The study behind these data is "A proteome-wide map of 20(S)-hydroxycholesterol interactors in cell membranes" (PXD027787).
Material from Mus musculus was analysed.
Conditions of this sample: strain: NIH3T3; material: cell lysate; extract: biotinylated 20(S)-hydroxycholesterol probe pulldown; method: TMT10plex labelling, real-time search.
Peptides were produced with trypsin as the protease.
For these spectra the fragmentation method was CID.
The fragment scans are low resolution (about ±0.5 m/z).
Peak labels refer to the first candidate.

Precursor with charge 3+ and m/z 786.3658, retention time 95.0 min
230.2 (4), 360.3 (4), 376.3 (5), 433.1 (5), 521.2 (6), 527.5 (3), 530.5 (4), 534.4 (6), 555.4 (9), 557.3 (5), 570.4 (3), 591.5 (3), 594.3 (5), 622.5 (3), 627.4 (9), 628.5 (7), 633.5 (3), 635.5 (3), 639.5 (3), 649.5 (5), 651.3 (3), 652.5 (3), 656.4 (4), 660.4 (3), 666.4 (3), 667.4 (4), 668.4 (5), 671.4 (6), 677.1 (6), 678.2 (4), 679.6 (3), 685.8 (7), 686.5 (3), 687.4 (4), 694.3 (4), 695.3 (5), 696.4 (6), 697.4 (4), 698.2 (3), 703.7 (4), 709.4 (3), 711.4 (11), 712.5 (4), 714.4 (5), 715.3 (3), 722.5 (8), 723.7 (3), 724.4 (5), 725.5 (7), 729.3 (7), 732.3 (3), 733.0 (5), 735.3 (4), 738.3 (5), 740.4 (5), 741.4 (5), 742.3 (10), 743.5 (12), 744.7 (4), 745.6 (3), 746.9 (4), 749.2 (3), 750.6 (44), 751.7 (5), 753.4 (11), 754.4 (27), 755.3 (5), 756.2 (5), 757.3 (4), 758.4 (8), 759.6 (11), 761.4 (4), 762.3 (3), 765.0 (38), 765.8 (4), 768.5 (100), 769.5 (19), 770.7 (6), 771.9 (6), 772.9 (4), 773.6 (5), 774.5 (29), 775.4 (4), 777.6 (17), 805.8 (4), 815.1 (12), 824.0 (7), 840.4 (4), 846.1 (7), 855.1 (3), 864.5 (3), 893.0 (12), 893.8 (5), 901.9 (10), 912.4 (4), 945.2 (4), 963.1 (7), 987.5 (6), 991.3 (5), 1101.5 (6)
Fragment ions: 534.4 (y3 +TGK[+229.1629]); 649.5 (y4 +D); 750.6 (y5 +T); 759.6 (y13++); 901.9 (y16++ +GVE); 555.4 (b3 +[+229.1629]-SC[+47.9847]S); 711.4 (b5 +GV); 840.4 (b6 +E); 987.5 (b7 +F); 815.1 (y14-H2O++); 893.0 (y16-H2O++); 712.5 (b5 M+1); 751.7 (y5 M+1)
Shortlist:
#1 [+229.1629]-SC[+47.9847]SGVEFSTSGSSNTDTGK[+229.1629] (prob. 0.85)
Mods: a TMT 6/10/11-plex tag on the N-terminus, trioxidation on C2 and a TMT 6/10/11-plex tag on K19
Molecular formula: C88[13C]8H155N23[15N]2O41S
Monoisotopic mass: 2356.0742 Da
Mass error: +0.6 ppm
Share of listed intensity explained: 18%
Organism: Mus musculus
Precursor neutral mass: 2356.076 Da